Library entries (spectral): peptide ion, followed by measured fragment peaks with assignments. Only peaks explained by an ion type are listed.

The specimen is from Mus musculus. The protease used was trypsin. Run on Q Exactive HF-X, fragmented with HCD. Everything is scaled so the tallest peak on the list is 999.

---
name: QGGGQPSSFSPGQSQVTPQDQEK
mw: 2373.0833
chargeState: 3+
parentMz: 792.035
peak_mz: [744.35, 845.40, 944.47, 283.14, 933.40, 428.19, 1159.56, 411.16, 300.13, 915.39, 372.68, 370.17, 216.10, 498.23, 410.18, 519.24, 1072.52, 828.37, 1055.49, 699.30, 404.22, 283.10, 506.22, 186.09, 612.27, 243.11, 597.29, 1441.70]
rel_int: [999, 740, 409, 304, 304, 283, 244, 244, 187, 185, 162, 134, 134, 132, 128, 125, 104, 99, 99, 98, 88, 88, 87, 84, 83, 80, 78, 73]
ann: ["y(6)", "y(7)", "y(8)", "internal GQP", "b(10)", "b(5)", "y(10)", "b(5)-NH3", "b(4)", "b(10)-H2O", "y(6)++", "internal GQPS", "internal QS", "internal PGQSQ", "b(5)-H2O", "y(4)", "y(9)", "b(9)-H2O", "y(9)-NH3", "b(8)", "y(3)", "b(4)-NH3", "internal PSSFS", "b(2)", "b(7)", "b(3)", "internal PGQSQV", "y(13)"]
Probability: 99%

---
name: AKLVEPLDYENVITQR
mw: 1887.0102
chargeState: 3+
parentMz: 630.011
peak_mz: [517.31, 136.08, 404.23, 175.12, 730.42, 541.33, 866.50, 616.38, 215.14, 326.17, 859.46, 200.14]
rel_int: [999, 839, 558, 486, 448, 257, 235, 232, 223, 180, 154, 153]
ann: ["y(4)", "Imm-Y", "y(3)", "y(1)", "y(6)", "b(5)", "b(8)", "y(5)", "internal IT", "internal VEP", "y(7)", "b(2)"]
Probability: 99%

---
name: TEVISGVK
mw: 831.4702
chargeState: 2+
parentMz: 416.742
peak_mz: [86.10, 72.08, 203.10, 129.10, 147.11, 231.10, 84.08, 602.39, 84.04, 74.06, 390.24, 303.20, 503.32, 731.43]
rel_int: [999, 646, 369, 299, 260, 247, 198, 171, 132, 129, 117, 116, 99, 21]
ann: ["Imm-L/I", "Imm-V", "a(2)", "y(1)-H2O", "y(1)", "b(2)", "Imm-K-NH3", "y(6)", "Imm-E-H2O", "a(1)", "y(4)", "y(3)", "y(5)", "y(7)"]
Probability: 99%